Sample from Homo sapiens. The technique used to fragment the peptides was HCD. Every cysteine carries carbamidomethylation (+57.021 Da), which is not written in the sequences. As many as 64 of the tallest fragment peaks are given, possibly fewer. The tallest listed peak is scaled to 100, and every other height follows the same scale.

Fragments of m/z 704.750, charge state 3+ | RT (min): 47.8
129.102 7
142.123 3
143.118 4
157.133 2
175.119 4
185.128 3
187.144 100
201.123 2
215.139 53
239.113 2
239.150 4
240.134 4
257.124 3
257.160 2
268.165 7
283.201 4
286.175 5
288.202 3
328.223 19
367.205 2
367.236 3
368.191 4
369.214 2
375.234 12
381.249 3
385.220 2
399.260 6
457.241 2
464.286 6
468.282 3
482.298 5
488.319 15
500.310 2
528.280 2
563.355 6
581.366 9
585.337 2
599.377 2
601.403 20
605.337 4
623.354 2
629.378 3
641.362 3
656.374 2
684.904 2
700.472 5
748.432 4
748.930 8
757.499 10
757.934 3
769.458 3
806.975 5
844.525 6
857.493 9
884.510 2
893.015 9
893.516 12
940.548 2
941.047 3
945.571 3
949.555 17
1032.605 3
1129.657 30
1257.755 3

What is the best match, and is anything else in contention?
TILATVQQKPSTSGVILSIR
Certainty: firm

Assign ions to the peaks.
m/z 175.119: y_1 +R
m/z 288.202: y_2 +I
m/z 375.234: y_3 +S
m/z 488.319: y_4 +L
m/z 601.403: y_5 +I
m/z 700.472: y_6 +V
m/z 757.499: y_7 +G
m/z 844.525: y_8 +S
m/z 945.571: y_9 +T
m/z 1032.605: y_10 +S
m/z 1129.657: y_11 +P
m/z 1257.755: y_12 +K
m/z 629.378: y_12^2
m/z 806.975: y_15^2 +VQQ
m/z 857.493: y_16^2 +T
m/z 893.015: y_17^2 +A
m/z 949.555: y_18^2 +L
m/z 215.139: b_2 +TI
m/z 328.223: b_3 +L
m/z 399.260: b_4 +A
m/z 500.310: b_5 +T
m/z 599.377: b_6 +V
m/z 464.286: y_9-H2O^2
m/z 748.432: y_14-H2O^2
m/z 748.930: y_14-NH3^2
m/z 940.548: y_18-H2O^2
m/z 941.047: y_18-NH3^2
m/z 381.249: b_4-H2O
m/z 482.298: b_5-H2O
m/z 581.366: b_6-H2O
m/z 187.144: a_2
m/z 157.133: int(LA-CO)
m/z 185.128: int(LA)
m/z 201.123: int(TV)
m/z 257.124: int(QQ)
m/z 257.160: int(QK)
m/z 268.165: int(LAT-H2O)
m/z 286.175: int(LAT)
m/z 385.220: int(QQK)
m/z 457.241: int(TVQQ)
m/z 893.516: y_17^2 13C

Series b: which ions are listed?
b2, b3, b4, b5 and b6.

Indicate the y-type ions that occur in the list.
y1, y2, y3, y4, y5, y6, y7, y8, y9, y10, y11, y12, y15, y16, y17 and y18.

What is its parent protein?
Protein kinase C-binding protein NELL1 (NELL1, Q92832), residues 88 to 107.